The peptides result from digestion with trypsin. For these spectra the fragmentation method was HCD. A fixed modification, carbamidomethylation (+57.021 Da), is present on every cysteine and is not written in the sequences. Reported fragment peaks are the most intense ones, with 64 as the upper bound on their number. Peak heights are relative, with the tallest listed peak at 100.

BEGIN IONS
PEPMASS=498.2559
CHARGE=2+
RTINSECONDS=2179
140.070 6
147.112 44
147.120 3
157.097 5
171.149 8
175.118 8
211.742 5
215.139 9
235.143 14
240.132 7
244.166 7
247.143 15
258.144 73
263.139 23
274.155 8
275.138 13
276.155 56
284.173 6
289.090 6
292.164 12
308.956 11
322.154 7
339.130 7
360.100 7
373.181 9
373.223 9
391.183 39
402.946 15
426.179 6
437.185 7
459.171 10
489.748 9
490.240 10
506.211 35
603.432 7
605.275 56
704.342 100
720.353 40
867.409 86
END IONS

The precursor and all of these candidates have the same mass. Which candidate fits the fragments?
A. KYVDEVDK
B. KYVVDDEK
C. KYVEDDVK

B: KYVVDDEK. Totals of matched b and y ions: 5 for A, 9 for B and 5 for C.

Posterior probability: 0.99
Identified fragments:
704.342	y6
867.409	y7
258.144	y2-H2O
276.155	y2
605.275	y5
147.112	y1
720.353	b6
391.183	y3
506.211	y4
263.139	YV internal
235.143	YV-CO internal
275.138	b2-NH3
292.164	b2
459.171	VDDE internal
373.223	b3-H2O
274.155	b2-H2O
360.100	DDE internal